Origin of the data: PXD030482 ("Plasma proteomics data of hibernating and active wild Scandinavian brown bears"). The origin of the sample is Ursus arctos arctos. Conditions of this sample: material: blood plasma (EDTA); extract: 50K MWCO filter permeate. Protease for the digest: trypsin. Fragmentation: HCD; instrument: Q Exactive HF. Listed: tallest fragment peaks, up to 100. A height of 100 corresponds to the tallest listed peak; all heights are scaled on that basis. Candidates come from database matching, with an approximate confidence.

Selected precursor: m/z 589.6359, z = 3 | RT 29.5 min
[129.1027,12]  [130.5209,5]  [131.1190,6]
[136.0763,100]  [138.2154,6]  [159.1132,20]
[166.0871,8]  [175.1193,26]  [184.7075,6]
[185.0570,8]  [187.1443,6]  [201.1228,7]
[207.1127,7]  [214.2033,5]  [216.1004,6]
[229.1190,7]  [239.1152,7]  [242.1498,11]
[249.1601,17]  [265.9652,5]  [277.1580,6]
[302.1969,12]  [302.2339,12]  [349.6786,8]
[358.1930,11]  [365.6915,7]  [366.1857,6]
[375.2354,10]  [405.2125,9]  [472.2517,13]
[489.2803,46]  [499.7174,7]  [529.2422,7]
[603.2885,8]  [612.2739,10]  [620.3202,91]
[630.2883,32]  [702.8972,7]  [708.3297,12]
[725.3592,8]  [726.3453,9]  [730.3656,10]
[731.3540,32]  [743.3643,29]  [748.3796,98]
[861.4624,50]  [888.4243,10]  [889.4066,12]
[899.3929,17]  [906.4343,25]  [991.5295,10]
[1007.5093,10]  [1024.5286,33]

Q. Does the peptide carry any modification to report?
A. No modification to report.

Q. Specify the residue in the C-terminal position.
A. Arginine (R)

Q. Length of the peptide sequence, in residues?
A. 15 amino acid residues.

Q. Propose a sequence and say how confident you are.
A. DNGKNTLYLQMNSLR
Probability: 0.99

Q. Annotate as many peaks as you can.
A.
136.0763	Y immonium
175.1193	y1
201.1228	internal SL
216.1004	internal NT
242.1498	internal LQ
249.1601	internal LY-CO
277.1580	internal LY
365.6915	y6-H2O^2
375.2354	y3
405.2125	internal YLQ
472.2517	y4-NH3
489.2803	y4
529.2422	b5
603.2885	y5-NH3
612.2739	b6-H2O
620.3202	y5
630.2883	b6
725.3592	b7-H2O
726.3453	b7-NH3
730.3656	y6-H2O
731.3540	y6-NH3
743.3643	b7
748.3796	y6
861.4624	y7
888.4243	b8-H2O
889.4066	b8-NH3
906.4343	b8
1007.5093	y8-NH3
1024.5286	y8

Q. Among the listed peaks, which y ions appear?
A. y1, y3, y4, y5, y6, y7 and y8.

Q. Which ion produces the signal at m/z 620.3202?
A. m/z 620.3202 is labelled y5, which refers to the last 5 residues (MNSLR), charge 1+.

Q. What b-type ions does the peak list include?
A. b5, b6, b7 and b8.